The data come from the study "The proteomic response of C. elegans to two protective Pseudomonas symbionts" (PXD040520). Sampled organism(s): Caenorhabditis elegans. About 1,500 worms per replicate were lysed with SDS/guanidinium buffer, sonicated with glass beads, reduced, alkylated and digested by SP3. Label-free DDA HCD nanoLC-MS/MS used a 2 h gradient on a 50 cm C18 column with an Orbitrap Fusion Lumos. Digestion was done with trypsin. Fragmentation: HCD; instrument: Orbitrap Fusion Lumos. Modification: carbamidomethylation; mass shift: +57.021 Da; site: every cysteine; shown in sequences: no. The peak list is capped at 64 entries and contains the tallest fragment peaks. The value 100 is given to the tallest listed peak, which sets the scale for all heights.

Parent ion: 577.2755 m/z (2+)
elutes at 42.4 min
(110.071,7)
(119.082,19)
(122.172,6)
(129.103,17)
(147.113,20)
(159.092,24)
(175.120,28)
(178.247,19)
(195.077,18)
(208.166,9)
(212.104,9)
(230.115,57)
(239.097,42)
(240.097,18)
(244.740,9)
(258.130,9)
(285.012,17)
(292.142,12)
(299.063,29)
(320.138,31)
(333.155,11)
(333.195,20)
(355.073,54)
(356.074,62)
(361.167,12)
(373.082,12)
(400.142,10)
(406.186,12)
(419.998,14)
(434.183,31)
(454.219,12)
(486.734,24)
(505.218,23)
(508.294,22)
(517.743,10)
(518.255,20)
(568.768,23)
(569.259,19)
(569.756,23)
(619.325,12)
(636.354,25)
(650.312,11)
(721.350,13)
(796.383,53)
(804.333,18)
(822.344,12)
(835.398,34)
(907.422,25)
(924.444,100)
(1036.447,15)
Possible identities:
1) TQQCQSFVR (99%)
Mods: only the fixed ones | Formula: C47H76N16O16S | Error: +1.6 ppm | Intensity explained: 33% | Bonds covered: 5 of 8 | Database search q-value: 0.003 | From protein: Importin N-terminal domain-containing protein (imb-1, Q9BIB8) | Position in protein: 52-60 | Species: Caenorhabditis elegans | Residues whose order the peaks leave open: T1-Q2, S6-V8
Annotation: 175.12 y1 | 508.29 y4 | 636.35 y5 | 796.38 y6 | 924.44 y7 | 230.12 b2 | 619.33 y5-NH3 | 907.42 y7-NH3 | 454.22 y7-NH3^2 | 517.74 y8-H2O^2 | 212.10 b2-H2O | 568.77 precursor-NH3^2